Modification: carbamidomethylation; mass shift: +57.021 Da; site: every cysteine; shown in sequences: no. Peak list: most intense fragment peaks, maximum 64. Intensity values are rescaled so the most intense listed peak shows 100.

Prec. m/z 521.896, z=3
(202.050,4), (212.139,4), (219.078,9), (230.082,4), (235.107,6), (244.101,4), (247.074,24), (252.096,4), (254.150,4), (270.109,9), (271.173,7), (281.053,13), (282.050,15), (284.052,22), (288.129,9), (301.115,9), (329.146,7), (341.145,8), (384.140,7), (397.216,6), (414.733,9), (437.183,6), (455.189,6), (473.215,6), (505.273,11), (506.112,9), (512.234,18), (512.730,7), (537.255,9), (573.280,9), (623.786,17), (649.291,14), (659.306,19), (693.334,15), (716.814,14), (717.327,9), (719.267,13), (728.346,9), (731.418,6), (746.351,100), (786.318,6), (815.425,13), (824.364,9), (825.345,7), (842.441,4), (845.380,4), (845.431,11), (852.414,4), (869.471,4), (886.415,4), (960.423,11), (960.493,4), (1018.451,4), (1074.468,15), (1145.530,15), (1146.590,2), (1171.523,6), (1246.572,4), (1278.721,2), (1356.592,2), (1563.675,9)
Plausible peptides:
1) MDATANDVPHDSYK (99%)
Mods: none
Formula: C65H98N18O25S
Theoretical neutral mass: 1562.6671 Da
Share of listed intensity explained: 52%
Bonds covered: 11 of 13
Residues whose order the peaks leave open: S12-K14
Peak labels: 219.078: a2 | 247.074: b2 | 301.115: internal-AND | 329.146: internal-NDV | 397.216: y3 | 512.234: y4 | 623.786: y11^2+ | 649.291: y5 | 659.306: y12^2+ | 716.814: y13^2+ | 719.267: b7 | 728.346: y6-H2O | 746.351: y6 | 845.431: y7 | 960.423: y8 | 1074.468: y9 | 1145.530: y10 | 1246.572: y11 | 1563.675: p

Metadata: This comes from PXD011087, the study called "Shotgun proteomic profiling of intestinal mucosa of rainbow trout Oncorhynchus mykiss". The sample was sourced from Oncorhynchus mykiss. The sample: material: posterior intestinal mucosa; treatment: Yersinia ruckeri biotype 2 (A7959-11) bath exposure; time: 3 days post exposure; extract: FASP tryptic digest. Proteins were cut into peptides with trypsin. The mass spectrometer used for acquisition was TripleTOF 5600.